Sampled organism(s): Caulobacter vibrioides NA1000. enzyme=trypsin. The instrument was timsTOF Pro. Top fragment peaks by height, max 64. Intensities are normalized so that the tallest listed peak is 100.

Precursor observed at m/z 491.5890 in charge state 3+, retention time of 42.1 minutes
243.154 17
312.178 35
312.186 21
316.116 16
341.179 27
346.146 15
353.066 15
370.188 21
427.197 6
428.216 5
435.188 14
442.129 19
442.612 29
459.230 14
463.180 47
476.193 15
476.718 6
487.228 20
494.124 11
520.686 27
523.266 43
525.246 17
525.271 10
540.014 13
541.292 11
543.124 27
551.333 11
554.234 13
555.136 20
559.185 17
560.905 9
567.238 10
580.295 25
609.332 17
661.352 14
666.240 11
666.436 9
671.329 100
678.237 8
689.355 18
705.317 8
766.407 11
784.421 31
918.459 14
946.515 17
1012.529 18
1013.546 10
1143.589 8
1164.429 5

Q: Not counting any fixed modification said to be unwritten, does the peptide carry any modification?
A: Modifications to report: none.

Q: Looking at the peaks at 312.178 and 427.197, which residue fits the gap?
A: The gap amounts to 115.019; the matching residue is aspartate (D) at residue mass 115.027.

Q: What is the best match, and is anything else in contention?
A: IAEFDLLMLDHR
Est. probability: 0.99
Could also be: -

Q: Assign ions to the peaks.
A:
  671.329 y5
  463.180 int AEFD
  523.266 y4-NH3
  312.178 y2
  784.421 y6
  580.295 y9 2+
  689.355 b6
  1012.529 y8
  661.352 a6
  766.407 y6-H2O
  1143.589 b10-H2O
  427.197 y3